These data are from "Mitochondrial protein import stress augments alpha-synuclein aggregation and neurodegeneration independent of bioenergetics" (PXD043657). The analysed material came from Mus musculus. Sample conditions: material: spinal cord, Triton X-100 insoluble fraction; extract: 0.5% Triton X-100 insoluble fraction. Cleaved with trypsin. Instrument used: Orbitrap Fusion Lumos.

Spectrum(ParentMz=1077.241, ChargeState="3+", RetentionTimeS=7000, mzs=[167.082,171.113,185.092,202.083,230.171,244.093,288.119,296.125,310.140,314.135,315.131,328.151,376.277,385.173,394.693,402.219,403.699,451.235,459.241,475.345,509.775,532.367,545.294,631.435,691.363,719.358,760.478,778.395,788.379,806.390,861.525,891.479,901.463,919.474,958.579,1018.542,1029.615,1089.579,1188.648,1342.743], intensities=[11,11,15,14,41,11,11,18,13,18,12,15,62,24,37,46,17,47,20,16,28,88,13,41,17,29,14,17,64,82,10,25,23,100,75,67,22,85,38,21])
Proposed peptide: (+229.16)-GDGPYSLVAVINSAQDAPSEAPTEVGVK(+229.16)
Reliability: 99%
Other contenders: none close
Monoisotopic mass: 3228.6920 Da | Explained intensity: 89% | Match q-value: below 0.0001 | Residues the ladder does not order: G1-D2, P4-Y5, I11-A17, P18-E20
Fragment assignments: int. PS-H2O = 167.082, int. VA = 171.113, int. PS = 185.092, int. NS = 202.083, intact tag = 230.171, int. QD = 244.093, int. SEA = 288.119, int. PSE-H2O = 296.125, int. PTE-H2O = 310.140, int. PSE = 314.135, int. AQD = 315.131, int. PTE = 328.151, y1 = 376.277, int. APSE = 385.173, b2 = 402.219, b3 = 459.241, y2 = 475.345, y3 = 532.367, y4 = 631.435, a5 = 691.363, b5 = 719.358, y5 = 760.478, a6 = 778.395, b6-H2O = 788.379, b6 = 806.390, y6 = 861.525, a7 = 891.479, b7-H2O = 901.463, b7 = 919.474, y7 = 958.579, b8 = 1018.542, y8 = 1029.615, b9 = 1089.579, b10 = 1188.648, y11 = 1342.743